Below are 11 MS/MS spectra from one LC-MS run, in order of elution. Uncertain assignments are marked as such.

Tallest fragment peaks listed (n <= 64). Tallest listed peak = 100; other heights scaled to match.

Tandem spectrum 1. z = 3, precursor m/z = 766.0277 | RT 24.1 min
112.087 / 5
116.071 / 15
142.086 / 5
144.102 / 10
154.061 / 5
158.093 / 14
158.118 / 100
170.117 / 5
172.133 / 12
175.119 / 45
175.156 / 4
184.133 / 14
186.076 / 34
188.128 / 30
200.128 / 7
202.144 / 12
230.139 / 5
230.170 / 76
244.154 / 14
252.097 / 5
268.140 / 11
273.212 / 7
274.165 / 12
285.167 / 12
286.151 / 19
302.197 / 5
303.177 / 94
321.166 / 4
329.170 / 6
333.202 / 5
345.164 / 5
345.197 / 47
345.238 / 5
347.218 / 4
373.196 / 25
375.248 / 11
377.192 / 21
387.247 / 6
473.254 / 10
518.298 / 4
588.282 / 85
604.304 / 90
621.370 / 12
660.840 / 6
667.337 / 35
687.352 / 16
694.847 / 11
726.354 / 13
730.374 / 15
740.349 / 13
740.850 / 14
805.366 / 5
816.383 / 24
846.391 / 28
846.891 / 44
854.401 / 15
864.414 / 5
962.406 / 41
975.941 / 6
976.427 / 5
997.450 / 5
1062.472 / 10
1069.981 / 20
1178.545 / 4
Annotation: 175.119 is y1 +R; 303.177 is y2 +Q; 604.304 is y5 +ATE; 816.383 is y7 +PD; 667.337 is y9²⁺ +K(tmt)C(cam); 854.401 is y12²⁺ +VC(cam)D; 975.941 is y14²⁺ +QD; 345.197 is b1 +(tmt)-D; 473.254 is b2 +Q; 588.282 is b3 +D; 687.352 is b4 +V; 962.406 is b6 +C(cam)D; 740.349 is b8²⁺ +K(tmt)C(cam); 846.391 is b10²⁺ +PD; 158.093 is y1-NH3; 285.167 is y2-H2O; 286.151 is y2-NH3; 518.298 is internal-K(tmt)C(cam); 730.374 is internal-DK(tmt)C(cam)P; 112.087 is imm. R-NH3; 230.170 is tag ion; 740.850 is b8²⁺ M+1; 846.891 is b10²⁺ M+1
Matches:
  (tmt)-DQDVC(cam)DK(tmt)C(cam)PDATEQR selected as M+1 | confident, 99%
Modified residues: a TMT 6/10/11-plex tag on the N-terminus, carbamidomethylation on C5, a TMT 6/10/11-plex tag on K7 and carbamidomethylation on C8
Molecular formula: C86[13C]8H153N25[15N]2O35S2
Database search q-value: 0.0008

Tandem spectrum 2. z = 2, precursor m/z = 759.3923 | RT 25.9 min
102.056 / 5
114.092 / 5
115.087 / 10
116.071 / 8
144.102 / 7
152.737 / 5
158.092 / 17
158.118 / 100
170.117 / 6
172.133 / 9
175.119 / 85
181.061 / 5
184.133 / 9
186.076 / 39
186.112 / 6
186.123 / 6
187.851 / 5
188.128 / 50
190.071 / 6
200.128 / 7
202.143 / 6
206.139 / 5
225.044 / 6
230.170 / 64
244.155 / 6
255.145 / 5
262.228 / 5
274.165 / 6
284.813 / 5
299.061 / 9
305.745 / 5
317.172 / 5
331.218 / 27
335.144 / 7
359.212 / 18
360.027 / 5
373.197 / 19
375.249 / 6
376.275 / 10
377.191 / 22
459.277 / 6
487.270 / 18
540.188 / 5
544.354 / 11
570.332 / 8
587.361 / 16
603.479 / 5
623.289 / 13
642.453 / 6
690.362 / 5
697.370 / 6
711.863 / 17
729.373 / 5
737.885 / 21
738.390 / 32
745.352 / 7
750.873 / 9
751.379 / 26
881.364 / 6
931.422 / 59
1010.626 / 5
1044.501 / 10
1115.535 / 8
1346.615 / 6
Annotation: 175.119 is y1 +R; 331.218 is y2 +R; 359.212 is b1 +(tmt)-E; 487.270 is b2 +Q; 745.352 is b4 +EE; 931.422 is b6 +AD; 1044.501 is b7 +I; 1115.535 is b8 +A; 158.092 is y1-NH3; 459.277 is a2; 102.056 is imm. E; 230.170 is tag ion
Matches:
  (tmt)-EQEEADIAARR selected as M+1 | probable, 90%
Modified residues: a TMT 6/10/11-plex tag on the N-terminus
Molecular formula: C59[13C]4H106N19[15N]O23
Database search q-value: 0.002

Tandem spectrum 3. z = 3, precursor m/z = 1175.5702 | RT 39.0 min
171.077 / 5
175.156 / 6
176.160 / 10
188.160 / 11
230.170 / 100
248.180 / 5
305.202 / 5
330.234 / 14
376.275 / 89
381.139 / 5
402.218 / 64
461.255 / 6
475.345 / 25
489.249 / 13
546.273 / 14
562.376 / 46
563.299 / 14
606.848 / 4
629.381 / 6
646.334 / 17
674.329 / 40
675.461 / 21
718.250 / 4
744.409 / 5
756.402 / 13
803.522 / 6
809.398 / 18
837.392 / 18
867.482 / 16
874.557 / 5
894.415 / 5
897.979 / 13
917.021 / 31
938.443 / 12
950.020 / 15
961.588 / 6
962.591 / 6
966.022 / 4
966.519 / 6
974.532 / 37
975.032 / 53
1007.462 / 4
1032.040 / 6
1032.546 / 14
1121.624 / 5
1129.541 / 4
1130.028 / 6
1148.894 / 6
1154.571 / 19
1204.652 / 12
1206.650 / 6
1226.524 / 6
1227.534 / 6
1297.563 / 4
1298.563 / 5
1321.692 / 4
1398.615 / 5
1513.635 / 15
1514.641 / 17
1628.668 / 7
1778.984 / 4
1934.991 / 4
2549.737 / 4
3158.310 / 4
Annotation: 376.275 is y1 +K(tmt); 475.345 is y2 +V; 562.376 is y3 +S; 675.461 is y4 +L; 803.522 is y5 +Q; 874.557 is y6 +A; 961.588 is y7 +S; 1121.624 is y8 +C(cam); 402.218 is b2 +(tmt)-GD; 489.249 is b3 +S; 546.273 is b4 +G; 674.329 is b5 +Q; 837.392 is b6 +Y; 938.443 is b7 +T; 1226.524 is b9 +C(cam)Q; 1297.563 is b10 +A; 1398.615 is b11 +T; 1513.635 is b12 +N(deam); 1628.668 is b13 +D; 1204.652 is y9-CH4SO; 461.255 is a3; 646.334 is a5; 809.398 is a6; 629.381 is internal-DVGK(tmt); 230.170 is tag ion; 962.591 is y7 M+1; 1227.534 is b9 M+1; 1298.563 is b10 M+1; 1514.641 is b12 M+1
Matches:
  (tmt)-GDSGQYTC(cam)QATN(deam)DVGK(tmt)DM(ox)C(cam)SAQLSVK(tmt) | probable, 90%
Modified residues: a TMT 6/10/11-plex tag on the N-terminus, carbamidomethylation on C8, deamidation on N12, a TMT 6/10/11-plex tag on K16, oxidation on M18, carbamidomethylation on C19 and a TMT 6/10/11-plex tag on K26
Molecular formula: C136[13C]12H241N36[15N]3O53S3

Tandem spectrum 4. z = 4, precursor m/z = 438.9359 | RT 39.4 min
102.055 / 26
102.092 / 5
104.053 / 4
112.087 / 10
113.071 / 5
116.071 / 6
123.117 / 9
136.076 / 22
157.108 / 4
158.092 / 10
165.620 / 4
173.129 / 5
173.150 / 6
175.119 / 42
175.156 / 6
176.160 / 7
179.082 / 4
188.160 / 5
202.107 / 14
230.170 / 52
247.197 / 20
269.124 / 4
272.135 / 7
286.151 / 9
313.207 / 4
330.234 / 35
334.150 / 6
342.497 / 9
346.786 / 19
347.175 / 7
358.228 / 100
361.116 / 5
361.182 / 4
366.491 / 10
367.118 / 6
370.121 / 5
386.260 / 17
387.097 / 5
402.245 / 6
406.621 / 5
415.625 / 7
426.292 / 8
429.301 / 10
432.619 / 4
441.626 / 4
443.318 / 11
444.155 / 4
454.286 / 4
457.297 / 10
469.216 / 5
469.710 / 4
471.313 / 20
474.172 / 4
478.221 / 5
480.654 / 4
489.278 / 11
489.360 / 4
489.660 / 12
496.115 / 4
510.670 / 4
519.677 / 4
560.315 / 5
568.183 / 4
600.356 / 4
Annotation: -
Matches: unassigned

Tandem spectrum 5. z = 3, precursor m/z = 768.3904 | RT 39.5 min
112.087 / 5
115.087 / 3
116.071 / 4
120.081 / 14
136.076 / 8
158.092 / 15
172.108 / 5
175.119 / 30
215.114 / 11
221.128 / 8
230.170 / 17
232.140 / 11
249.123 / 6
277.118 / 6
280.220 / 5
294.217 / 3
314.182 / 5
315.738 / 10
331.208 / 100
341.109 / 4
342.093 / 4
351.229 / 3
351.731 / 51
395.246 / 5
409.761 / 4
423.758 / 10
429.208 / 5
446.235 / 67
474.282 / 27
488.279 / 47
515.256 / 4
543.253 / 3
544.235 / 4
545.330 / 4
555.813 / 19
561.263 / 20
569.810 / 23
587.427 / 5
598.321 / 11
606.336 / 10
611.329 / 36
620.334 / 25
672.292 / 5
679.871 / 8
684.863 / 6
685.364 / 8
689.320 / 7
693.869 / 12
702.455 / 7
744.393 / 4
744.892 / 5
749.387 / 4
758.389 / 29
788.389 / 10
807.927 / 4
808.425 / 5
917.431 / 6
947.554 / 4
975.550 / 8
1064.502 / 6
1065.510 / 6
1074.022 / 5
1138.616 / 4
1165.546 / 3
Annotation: 175.119 is y1 +R; 232.140 is y2 +G; 331.208 is y3 +V; 446.235 is y4 +D; 561.263 is y5 +N(deam); 689.320 is y6 +Q; 788.389 is y7 +V; 917.431 is y8 +E; 1064.502 is y9 +F; 1165.546 is y10 +T; 587.427 is b1 +(tmt)-K(tmt); 294.217 is b1²⁺; 702.455 is b2 +D; 351.731 is b2²⁺; 395.246 is b3²⁺ +S; 423.758 is b4²⁺ +G; 975.550 is b5 +E; 488.279 is b5²⁺; 1138.616 is b6 +Y; 569.810 is b6²⁺; 620.334 is b7²⁺ +T; 693.869 is b8²⁺ +F; 758.389 is b9²⁺ +E; 807.927 is b10²⁺ +V; 158.092 is y1-NH3; 215.114 is y2-NH3; 314.182 is y3-NH3; 429.208 is y4-NH3; 543.253 is y5-H2O; 544.235 is y5-NH3; 672.292 is y6-NH3; 611.329 is b7-H2O²⁺; 684.863 is b8-H2O²⁺; 749.387 is b9-H2O²⁺; 947.554 is a5; 221.128 is internal-TF-CO; 249.123 is internal-TF; 277.118 is internal-FE; 112.087 is imm. R-NH3; 120.081 is imm. F; 136.076 is imm. Y; 230.170 is tag ion; 685.364 is b8-H2O²⁺ M+1; 808.425 is b10²⁺ M+1; 1065.510 is y9 M+1
Matches:
  (tmt)-K(tmt)DSGEYTFEVQN(deam)DVGR | confident, 99%
Modified residues: a TMT 6/10/11-plex tag on the N-terminus, a TMT 6/10/11-plex tag on K1 and deamidation on N12
Molecular formula: C94[13C]8H157N23[15N]2O35

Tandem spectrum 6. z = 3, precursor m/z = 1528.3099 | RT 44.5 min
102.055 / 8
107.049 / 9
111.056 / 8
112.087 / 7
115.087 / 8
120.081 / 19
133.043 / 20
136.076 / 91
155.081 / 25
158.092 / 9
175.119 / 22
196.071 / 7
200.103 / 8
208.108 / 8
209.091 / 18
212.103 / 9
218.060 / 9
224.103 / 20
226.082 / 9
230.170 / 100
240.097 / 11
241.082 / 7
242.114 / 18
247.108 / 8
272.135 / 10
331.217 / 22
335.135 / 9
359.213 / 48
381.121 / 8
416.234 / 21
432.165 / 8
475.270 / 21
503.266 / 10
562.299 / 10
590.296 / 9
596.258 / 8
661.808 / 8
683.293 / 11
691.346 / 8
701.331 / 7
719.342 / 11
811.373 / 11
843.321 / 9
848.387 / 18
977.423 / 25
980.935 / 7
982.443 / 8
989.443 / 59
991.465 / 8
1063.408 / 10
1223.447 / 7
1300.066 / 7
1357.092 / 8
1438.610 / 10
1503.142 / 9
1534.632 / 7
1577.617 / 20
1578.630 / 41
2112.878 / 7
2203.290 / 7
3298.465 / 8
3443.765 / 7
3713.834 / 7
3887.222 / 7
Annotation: 175.119 is y1 +R; 596.258 is y4 +FC(cam)N; 683.293 is y5 +S; 843.321 is y6 +C(cam); 1063.408 is y8 +GY; 1223.447 is y9 +C(cam); 1577.617 is y13; 359.213 is b1 +(tmt)-E; 416.234 is b2 +G; 503.266 is b3 +S; 590.296 is b4 +S; 719.342 is b5 +E; 848.387 is b6 +E; 977.423 is b7 +E; 989.443 is b16²⁺; 1300.066 is b21²⁺; 1357.092 is b22²⁺ +N; 1438.610 is b23²⁺ +Y; 158.092 is y1-NH3; 272.135 is y2-NH3; 432.165 is y3-NH3; 701.331 is b5-H2O; 980.935 is b16-NH3²⁺; 331.217 is a1; 475.270 is a3; 562.299 is a4; 691.346 is a5; 155.081 is internal-PG; 218.060 is internal-C(cam)G; 224.103 is internal-PGS-H2O; 242.114 is internal-PGS; 381.121 is internal-C(cam)GY; 102.055 is imm. E; 112.087 is imm. R-NH3; 120.081 is imm. F; 133.043 is imm. C(cam); 136.076 is imm. Y; 230.170 is tag ion; 1578.630 is y13 M+1
Matches:
  (tmt)-EGSSEEESREVTGQQDAQ(deam)EYENYQPGSLC(cam)GYC(cam)SFC(cam)NR selected as M+2 | possible, 55%
  (tmt)-EGSSEEESREVTGQQDAQEYEN(deam)YQPGSLC(cam)GYC(cam)SFC(cam)NR selected as M+2 | unlikely, 30%
  another sequence or form | unlikely, 15%

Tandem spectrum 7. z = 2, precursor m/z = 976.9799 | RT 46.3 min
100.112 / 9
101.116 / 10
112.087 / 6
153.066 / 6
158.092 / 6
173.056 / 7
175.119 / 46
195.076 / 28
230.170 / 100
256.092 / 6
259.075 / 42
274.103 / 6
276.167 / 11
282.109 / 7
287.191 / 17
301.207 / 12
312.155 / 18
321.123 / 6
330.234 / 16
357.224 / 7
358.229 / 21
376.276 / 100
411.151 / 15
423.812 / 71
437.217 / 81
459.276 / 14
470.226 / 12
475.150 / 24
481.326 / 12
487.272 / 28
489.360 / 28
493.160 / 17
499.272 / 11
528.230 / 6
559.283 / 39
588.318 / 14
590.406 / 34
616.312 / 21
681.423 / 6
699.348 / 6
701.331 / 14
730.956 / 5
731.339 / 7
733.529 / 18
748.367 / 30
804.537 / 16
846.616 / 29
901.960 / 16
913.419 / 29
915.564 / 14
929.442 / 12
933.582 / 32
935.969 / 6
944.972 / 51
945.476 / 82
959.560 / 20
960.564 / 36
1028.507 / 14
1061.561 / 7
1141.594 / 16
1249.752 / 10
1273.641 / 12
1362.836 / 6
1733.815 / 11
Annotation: 175.119 is y1 +R; 437.217 is y3 +VM(diox); 748.367 is y6 +PVD; 1061.561 is y9 +TVI; 287.191 is b1 +(tmt)-G; 358.229 is b2 +A; 487.272 is b3 +E; 616.312 is b4 +E; 158.092 is y1-NH3; 321.123 is y2-NH3; 731.339 is y6-NH3; 1273.641 is y11-CH4SO; 699.348 is b5-CH4SO; 929.442 is b7-CH4SO; 1028.507 is b8-CH4SO; 1141.594 is b9-CH4SO; 330.234 is a2; 459.276 is a3; 588.318 is a4; 312.155 is internal-PVD; 112.087 is imm. R-NH3; 230.170 is tag ion
Matches:
  (tmt)-GAEEM(ox)ETVIPVDVM(diox)R | probable, 90%
Modified residues: a TMT 6/10/11-plex tag on the N-terminus, oxidation on M5 and dioxidation on M14
Molecular formula: C78[13C]4H138N19[15N]O30S2
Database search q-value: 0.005

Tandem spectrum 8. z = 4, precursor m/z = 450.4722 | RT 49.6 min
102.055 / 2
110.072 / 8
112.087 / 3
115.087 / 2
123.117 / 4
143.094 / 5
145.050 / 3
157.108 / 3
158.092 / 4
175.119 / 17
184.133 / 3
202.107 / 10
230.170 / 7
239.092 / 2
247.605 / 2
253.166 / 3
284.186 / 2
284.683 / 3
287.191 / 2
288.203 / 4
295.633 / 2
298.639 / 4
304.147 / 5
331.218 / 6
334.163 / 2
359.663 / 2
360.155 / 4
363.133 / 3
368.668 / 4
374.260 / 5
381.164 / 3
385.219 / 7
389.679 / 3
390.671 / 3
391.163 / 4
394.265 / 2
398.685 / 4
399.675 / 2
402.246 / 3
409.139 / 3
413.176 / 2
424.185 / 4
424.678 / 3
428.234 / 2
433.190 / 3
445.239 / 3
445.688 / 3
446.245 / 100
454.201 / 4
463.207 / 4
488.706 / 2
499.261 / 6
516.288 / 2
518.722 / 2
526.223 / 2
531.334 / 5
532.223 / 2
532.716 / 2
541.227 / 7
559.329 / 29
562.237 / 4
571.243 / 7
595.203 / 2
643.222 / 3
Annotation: 175.119 is y1 +R; 288.203 is y2 +L; 402.246 is y3 +N; 516.288 is y4 +N; 398.685 is y6²⁺ +E(ca)L; 463.207 is y7²⁺ +E; 571.243 is y9²⁺ +SE; 331.218 is b1 +(tmt)-T; 446.245 is b2 +D; 559.329 is b3 +L; 157.108 is y1-H2O; 158.092 is y1-NH3; 385.219 is y3-NH3; 499.261 is y4-NH3; 389.679 is y6-H2O²⁺; 454.201 is y7-H2O²⁺; 518.722 is y8-H2O²⁺; 562.237 is y9-H2O²⁺; 428.234 is b2-H2O; 531.334 is a3; 102.055 is imm. E; 112.087 is imm. R-NH3; 230.170 is tag ion
Matches:
  (tmt)-TDLVSEEELNNLR with a calcium ion in place of two protons (+37.947 Da); the site is not settled | probable, 90%

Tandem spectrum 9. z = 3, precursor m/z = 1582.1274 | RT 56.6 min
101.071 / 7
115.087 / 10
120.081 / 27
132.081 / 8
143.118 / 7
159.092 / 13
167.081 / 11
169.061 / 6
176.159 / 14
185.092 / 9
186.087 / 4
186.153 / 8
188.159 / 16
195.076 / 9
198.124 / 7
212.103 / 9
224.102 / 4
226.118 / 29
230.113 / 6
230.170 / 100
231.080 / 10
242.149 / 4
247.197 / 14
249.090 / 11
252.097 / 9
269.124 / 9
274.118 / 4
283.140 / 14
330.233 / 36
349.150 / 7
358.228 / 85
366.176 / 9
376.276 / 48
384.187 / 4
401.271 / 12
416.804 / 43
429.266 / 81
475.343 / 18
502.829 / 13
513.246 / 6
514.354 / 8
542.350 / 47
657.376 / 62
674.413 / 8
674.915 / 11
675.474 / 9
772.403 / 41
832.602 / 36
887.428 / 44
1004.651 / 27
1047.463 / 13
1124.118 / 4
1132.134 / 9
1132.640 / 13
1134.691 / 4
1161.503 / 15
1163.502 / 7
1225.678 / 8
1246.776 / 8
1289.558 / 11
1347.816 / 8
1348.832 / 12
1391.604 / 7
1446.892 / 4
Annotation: 376.276 is y1 +K(tmt); 475.343 is y2 +V; 832.602 is y3 +K(tmt); 416.804 is y3²⁺; 1004.651 is y5 +GD; 502.829 is y5²⁺; 1246.776 is y7 +LE; 1347.816 is y8 +T; 674.413 is y8²⁺; 1446.892 is y9 +V; 1132.134 is y17²⁺; 358.228 is b1 +(tmt)-Q; 429.266 is b2 +A; 542.350 is b3 +I; 657.376 is b4 +D; 772.403 is b5 +D; 887.428 is b6 +D; 1047.463 is b7 +C(cam); 1161.503 is b8 +N; 1289.558 is b9 +Q; 330.233 is a1; 401.271 is a2; 514.354 is a3; 186.087 is internal-GQ; 198.124 is internal-PQ-CO; 212.103 is internal-QT-H2O; 226.118 is internal-PQ; 230.113 is internal-QT; 231.080 is internal-M(ox)T-H2O; 242.149 is internal-AGL; 249.090 is internal-M(ox)T; 283.140 is internal-PQG; 384.187 is internal-PQGT; 101.071 is imm. Q; 120.081 is imm. F; 159.092 is imm. W; 230.170 is tag ion; 674.915 is y8²⁺ M+1; 1132.640 is y17²⁺ M+1
Matches:
  (tmt)-QAIDDDC(cam)NQTGQM(ox)TAGLLDWPQGTFASQVTLEGDK(tmt)VK(tmt) selected as M+3 | possible, 40%
  (tmt)-QAIDDDC(cam)NQTGQM(ox)TAGLLDWPQGTFASQ(deam)VTLEGDK(tmt)VK(tmt) selected as M+2 | unlikely, 20%
  (tmt)-QAIDDDC(cam)NQTGQM(ox)TAGLLDWPQ(deam)GTFASQVTLEGDK(tmt)VK(tmt) selected as M+2 | unlikely, 15%
  (tmt)-QAIDDDC(cam)NQTGQMTAGLLDW(ox)PQGTFASQVTLEGDK(tmt)VK(tmt) selected as M+3 | unlikely, 10%
  another sequence or form | unlikely, 15%

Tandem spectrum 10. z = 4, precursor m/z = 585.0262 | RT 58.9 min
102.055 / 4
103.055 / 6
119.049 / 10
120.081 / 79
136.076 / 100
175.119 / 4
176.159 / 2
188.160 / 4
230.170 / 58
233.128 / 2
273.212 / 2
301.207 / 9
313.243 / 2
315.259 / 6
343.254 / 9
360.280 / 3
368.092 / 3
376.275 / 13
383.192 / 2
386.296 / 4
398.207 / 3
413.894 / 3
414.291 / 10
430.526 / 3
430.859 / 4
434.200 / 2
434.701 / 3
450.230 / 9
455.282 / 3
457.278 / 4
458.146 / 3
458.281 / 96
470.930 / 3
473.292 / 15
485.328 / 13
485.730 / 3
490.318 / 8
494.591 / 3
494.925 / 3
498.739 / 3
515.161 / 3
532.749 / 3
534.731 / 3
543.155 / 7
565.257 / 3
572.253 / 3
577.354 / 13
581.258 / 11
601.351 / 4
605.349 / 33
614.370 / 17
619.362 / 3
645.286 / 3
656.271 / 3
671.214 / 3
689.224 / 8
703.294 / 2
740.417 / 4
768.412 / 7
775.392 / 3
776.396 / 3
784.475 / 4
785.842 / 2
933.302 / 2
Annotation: 376.275 is y1 +K(tmt); 490.318 is y2 +N; 619.362 is y3 +E; 343.254 is b1 +(tmt)-I; 458.281 is b2 +D; 605.349 is b3 +F; 768.412 is b4 +Y; 473.292 is y2-NH3; 601.351 is y3-H2O; 645.286 is y8-H2O²⁺; 703.294 is y9-NH3²⁺; 315.259 is a1; 577.354 is a3; 740.417 is a4; 102.055 is imm. E; 120.081 is imm. F; 136.076 is imm. Y; 230.170 is tag ion
Matches:
  (tmt)-IDFYFDENPYFENK(tmt), carrying a calcium ion in place of two protons (+37.947 Da) at an undetermined site | probable, 90%

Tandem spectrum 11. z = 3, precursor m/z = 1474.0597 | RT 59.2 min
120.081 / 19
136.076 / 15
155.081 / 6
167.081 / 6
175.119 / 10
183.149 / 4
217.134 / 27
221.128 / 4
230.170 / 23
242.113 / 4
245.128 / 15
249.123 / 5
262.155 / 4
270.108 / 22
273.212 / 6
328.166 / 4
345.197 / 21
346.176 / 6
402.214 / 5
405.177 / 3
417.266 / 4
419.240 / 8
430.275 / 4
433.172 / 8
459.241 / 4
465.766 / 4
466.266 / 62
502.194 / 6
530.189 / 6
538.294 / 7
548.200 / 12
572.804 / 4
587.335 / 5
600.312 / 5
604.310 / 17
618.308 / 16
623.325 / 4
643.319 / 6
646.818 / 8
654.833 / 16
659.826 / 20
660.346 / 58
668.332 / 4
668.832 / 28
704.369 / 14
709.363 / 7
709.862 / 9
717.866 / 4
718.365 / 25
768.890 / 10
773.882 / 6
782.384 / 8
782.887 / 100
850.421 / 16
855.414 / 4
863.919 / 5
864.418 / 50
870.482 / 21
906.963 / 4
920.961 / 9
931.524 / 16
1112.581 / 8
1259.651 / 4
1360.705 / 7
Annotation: 175.119 is y1 +R; 419.240 is y3 +PF; 660.346 is y6 +PGS; 870.482 is y8 +PI; 1112.581 is y11 +GGQ; 1259.651 is y12 +F; 1360.705 is y13 +T; 345.197 is b1 +(tmt)-D; 459.241 is b2 +N; 931.524 is b4 +K(tmt)D; 466.266 is b4²⁺; 538.294 is b6²⁺ +GS; 618.308 is b7²⁺ +C(cam); 668.832 is b8²⁺ +T; 718.365 is b9²⁺ +V; 782.887 is b10²⁺ +E; 864.418 is b11²⁺ +Y; 920.961 is b12²⁺ +I; 402.214 is y3-NH3; 245.128 is y4-NH3²⁺; 643.319 is y6-NH3; 659.826 is b8-H2O²⁺; 709.363 is b9-H2O²⁺; 773.882 is b10-H2O²⁺; 855.414 is b11-H2O²⁺; 155.081 is internal-PG; 221.128 is internal-FT-CO; 242.113 is internal-PGS; 249.123 is internal-FT; 270.108 is internal-PGD; 328.166 is internal-PFT-H2O; 346.176 is internal-PFT; 433.172 is internal-PGDY; 548.200 is internal-PGDYD; 587.335 is internal-NK(tmt)D; 120.081 is imm. F; 136.076 is imm. Y; 230.170 is tag ion; 709.862 is b9-H2O²⁺ M+1
Matches:
  (tmt)-DNK(tmt)DGSC(cam)TVEYIPFTPGDYDVNITFGGQPIPGSPFR selected as M+1 | probable, 85%
  another sequence or form | unlikely, 15%
Modified residues: a TMT 6/10/11-plex tag on the N-terminus, a TMT 6/10/11-plex tag on K3 and carbamidomethylation on C7
Molecular formula: C193[13C]8H298N46[15N]2O62S
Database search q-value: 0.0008

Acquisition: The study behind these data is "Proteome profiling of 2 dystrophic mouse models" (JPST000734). The sample was taken from Mus musculus. Sample details: strain: C57BL/6 background; material: tibialis anterior muscle; health: mixed: healthy and Duchenne muscular dystrophy models; time: 16 weeks of age; multiplexed genotypes: wild type, mdx, mdx52 (3 mice each); fraction: IEF fraction 13. Digestion: trypsin. Instrument used: Q Exactive. Fragmentation used: HCD.